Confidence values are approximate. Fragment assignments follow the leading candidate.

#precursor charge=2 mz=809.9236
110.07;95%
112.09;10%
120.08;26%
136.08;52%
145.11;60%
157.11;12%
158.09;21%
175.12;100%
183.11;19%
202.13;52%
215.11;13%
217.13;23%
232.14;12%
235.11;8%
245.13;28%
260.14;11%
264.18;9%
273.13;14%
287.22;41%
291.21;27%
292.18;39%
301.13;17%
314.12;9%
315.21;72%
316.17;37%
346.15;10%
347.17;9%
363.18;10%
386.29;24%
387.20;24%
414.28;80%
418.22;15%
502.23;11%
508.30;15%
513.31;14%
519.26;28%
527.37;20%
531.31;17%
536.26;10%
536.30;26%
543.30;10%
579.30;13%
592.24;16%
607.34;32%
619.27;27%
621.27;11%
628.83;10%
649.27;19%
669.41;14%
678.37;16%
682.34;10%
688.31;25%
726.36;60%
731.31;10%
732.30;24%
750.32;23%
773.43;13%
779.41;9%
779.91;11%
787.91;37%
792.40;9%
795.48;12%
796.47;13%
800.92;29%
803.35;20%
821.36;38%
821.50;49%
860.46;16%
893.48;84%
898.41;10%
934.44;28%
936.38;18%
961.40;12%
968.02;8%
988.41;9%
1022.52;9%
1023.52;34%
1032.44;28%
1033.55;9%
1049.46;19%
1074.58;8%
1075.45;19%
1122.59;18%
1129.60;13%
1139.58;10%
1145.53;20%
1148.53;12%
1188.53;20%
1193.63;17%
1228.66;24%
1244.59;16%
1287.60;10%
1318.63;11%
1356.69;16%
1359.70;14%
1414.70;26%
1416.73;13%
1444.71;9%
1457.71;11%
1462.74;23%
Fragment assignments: 175.12 -> y1; 232.14 -> y2; 363.18 -> y3; 726.36 -> y6; 202.13 -> b1; 315.21 -> b2; 414.28 -> b3; 527.37 -> b4; 893.48 -> b8; 157.11 -> y1-H2O; 158.09 -> y1-NH3; 215.11 -> y2-NH3; 346.15 -> y3-NH3; 1075.45 -> y10-NH3; 1188.53 -> y11-NH3; 1287.60 -> y12-NH3; 1139.58 -> b10-H2O; 287.22 -> a2; 386.29 -> a3; 800.92 -> prec-H2O^2; 112.09 -> imm(R-NH3); 136.08 -> imm(Y); 145.11 -> whole tag
Leading candidate: (+144.10)-GIVIATGDYTVMGR plus a sodium ion in place of a proton (+21.982 Da), site not determined
ID confidence: 0.90
Precursor neutral mass: 1617.833 Da

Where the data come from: In terms of species, the sample is from Mus musculus. Sample conditions: material: sperm; itraq mix: Cmtm4 knockout and wild type. Digestion was done with trypsin. The instrument was Q Exactive.